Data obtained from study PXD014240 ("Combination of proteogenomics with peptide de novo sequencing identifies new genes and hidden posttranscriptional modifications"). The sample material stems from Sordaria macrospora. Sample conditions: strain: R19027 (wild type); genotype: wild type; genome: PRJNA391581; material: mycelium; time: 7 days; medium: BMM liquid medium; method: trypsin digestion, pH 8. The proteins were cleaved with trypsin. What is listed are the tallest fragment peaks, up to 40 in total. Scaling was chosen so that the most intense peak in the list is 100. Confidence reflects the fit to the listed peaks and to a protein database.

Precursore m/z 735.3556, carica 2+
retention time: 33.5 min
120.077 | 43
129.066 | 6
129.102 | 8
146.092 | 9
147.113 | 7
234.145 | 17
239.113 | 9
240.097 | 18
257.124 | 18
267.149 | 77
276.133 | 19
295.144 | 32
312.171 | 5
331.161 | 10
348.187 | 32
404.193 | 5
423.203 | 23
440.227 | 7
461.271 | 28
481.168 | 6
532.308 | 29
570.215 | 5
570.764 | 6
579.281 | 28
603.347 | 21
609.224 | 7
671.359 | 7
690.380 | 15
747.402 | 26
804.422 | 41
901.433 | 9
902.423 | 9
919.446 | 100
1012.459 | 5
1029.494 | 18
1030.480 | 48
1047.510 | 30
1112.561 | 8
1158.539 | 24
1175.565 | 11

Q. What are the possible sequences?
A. FFQQN[Deamidated]GGSAALNSK, 99%

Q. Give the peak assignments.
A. 129.102: y1-H2O; 147.113: y1; 234.145: y2; 257.124: QQ internal; 267.149: a2; 276.133: FQ internal; 295.144: b2; 331.161: y3-NH3; 348.187: y3; 404.193: FQQ internal; 423.203: b3; 461.271: y4; 532.308: y5; 579.281: y12-H2O++; 603.347: y6; 690.380: y7; 747.402: y8; 804.422: y9; 901.433: y10-H2O; 902.423: y10-NH3; 919.446: y10; 1029.494: y11-H2O; 1030.480: y11-NH3; 1047.510: y11; 1158.539: y12-NH3; 1175.565: y12

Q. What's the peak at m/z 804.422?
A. The m/z 804.422 peak is y9, meaning the last 9 residues (GGSAALNSK), charge 1+.